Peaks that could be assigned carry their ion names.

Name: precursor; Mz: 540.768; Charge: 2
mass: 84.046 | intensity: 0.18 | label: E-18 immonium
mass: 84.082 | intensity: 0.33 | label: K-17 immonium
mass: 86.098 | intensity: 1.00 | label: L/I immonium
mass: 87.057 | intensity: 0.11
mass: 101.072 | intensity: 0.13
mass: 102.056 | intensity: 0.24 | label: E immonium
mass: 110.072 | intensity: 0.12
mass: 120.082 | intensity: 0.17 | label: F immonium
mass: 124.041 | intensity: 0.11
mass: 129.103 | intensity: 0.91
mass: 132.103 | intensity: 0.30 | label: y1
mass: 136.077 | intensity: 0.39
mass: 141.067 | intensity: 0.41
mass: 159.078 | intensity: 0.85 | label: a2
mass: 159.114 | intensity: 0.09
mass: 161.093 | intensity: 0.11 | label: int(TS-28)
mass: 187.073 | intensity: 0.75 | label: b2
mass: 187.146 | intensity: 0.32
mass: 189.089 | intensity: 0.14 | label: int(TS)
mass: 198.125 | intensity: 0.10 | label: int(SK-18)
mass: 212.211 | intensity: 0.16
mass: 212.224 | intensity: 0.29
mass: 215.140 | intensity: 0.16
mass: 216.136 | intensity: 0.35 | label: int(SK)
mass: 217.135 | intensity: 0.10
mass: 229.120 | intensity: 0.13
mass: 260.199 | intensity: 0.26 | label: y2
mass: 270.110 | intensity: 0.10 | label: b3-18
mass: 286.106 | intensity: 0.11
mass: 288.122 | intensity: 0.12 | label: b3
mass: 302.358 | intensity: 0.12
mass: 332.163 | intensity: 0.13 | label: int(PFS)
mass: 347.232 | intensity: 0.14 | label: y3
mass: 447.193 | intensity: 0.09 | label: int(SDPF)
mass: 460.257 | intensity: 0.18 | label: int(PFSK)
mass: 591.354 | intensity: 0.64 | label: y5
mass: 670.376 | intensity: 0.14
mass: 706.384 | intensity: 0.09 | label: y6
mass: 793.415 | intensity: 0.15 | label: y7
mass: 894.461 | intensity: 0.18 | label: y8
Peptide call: GETSDPFSKL (99%)
Elemental formula: C47H73N11O18
Intensity explained: 63%
Cleavages seen: 7 of 9
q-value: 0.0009
Order not shown by the fragments: G1-E2, P6-F7

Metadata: Taxonomy: Homo sapiens. Sample details: strain: HAP1; material: cultured cells; extract: HLA class I immunopeptides (W6/32 immunoprecipitation). These are peptides measured without any protease digest. The peptide ions were fragmented by HCD; the mass spectrometer was Q Exactive HF.